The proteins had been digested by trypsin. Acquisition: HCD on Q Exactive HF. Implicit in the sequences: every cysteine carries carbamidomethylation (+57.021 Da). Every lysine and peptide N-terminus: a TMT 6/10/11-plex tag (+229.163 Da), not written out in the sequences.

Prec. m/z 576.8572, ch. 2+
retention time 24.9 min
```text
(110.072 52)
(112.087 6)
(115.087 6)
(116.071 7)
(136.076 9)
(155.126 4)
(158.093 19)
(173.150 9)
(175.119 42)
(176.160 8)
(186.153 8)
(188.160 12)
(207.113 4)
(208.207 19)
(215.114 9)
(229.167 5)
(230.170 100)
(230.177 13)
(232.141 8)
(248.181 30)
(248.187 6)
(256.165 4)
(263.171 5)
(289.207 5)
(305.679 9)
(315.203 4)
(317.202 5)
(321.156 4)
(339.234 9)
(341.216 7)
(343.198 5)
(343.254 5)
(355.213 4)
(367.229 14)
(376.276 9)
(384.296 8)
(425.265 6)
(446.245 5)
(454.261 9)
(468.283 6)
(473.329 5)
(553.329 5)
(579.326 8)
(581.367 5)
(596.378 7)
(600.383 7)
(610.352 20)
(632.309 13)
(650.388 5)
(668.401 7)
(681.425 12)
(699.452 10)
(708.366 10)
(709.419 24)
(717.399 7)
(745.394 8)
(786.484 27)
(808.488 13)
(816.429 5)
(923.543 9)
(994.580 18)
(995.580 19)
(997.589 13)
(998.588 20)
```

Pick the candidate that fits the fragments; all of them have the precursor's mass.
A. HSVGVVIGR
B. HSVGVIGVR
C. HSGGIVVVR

A

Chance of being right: 99%
Explained peaks: 230.170 intact tag; 110.072 imm H; 175.119 y1; 786.484 y8; 709.419 b5; 610.352 b4; 158.093 y1-NH3; 367.229 b1; 808.488 b6; 681.425 a5; 699.452 y7; 305.679 b4^2+; 339.234 a1; 215.114 y2-NH3; 454.261 b2; 232.141 y2; 600.383 y6; 112.087 imm R-NH3; 553.329 b3; 343.198 SVGV internal; 355.213 b5^2+; 256.165 VGV internal
Likely also present: TDEGIAYR (2+, m/z 577.31): 446.245 b2; 579.326 y5; 632.309 b4; 708.366 y6; 745.394 b5; 816.429 b6